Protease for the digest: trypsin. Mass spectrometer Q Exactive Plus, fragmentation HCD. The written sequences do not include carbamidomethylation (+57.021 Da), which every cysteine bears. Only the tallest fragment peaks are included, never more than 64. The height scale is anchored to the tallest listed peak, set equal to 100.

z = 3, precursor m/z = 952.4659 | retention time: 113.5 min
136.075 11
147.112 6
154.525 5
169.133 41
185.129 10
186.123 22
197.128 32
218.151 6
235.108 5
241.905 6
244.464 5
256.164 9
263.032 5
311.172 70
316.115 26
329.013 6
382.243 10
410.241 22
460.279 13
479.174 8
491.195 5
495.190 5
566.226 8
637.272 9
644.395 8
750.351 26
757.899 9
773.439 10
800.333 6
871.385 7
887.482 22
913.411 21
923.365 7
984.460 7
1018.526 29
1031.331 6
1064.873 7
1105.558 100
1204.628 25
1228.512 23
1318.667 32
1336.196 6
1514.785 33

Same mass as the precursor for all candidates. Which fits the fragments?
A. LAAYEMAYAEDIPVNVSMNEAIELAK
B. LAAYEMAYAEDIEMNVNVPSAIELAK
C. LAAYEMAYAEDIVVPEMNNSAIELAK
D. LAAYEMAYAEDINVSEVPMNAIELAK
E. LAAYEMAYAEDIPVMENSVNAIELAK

A, peptide LAAYEMAYAEDIPVNVSMNEAIELAK.

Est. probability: 99%
Labelled peaks: y1 at 147.112; y2 at 218.151; y4 at 460.279; y6 at 644.395; y7 at 773.439; y8 at 887.482; y9 at 1018.526; y10 at 1105.558; y11 at 1204.628; y12 at 1318.667; y14 at 1514.785; y14^2+ at 757.899; b2 at 185.129; b3 at 256.164; b7 at 750.351; b8 at 913.411; b9 at 984.460; b11 at 1228.512; PV-28 internal at 169.133; PV internal at 197.128; AY internal at 235.108; PVN internal at 311.172; AED internal at 316.115; PVNV internal at 410.241; YAED internal at 479.174; AYEM internal at 495.190; Imm-Y at 136.075